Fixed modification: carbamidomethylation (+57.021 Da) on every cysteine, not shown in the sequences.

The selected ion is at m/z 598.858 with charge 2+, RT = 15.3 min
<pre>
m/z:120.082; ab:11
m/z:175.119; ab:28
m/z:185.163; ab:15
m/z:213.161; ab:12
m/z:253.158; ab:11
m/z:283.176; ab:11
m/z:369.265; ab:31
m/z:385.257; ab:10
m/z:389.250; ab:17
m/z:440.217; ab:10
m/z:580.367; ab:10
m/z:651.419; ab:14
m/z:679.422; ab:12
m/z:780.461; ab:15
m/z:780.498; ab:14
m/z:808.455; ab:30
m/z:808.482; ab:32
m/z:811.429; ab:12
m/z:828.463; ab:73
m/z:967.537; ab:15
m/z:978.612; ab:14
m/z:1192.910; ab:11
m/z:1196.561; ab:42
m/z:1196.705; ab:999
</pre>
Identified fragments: 175.119 y(1), 185.163 a(2), 213.161 b(2), 253.158 b(5)-H2O(2+), 369.265 b(3), 389.250 y(3), 580.367 b(6), 679.422 b(7), 808.455 b(8), 811.429 y(8)-NH3, 828.463 y(8), 967.537 y(9)-NH3, 1196.705 p
Likeliest peptide: VLRPGGVELTR (confidence 99%)
Mods: none | Formula: C52H93N17O15 | Share of listed intensity explained: 87% | Bonds covered: 6 of 10

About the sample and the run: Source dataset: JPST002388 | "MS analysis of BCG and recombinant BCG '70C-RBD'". The proteins had been digested by trypsin. The mass spectrometer used for acquisition was TripleTOF 5600.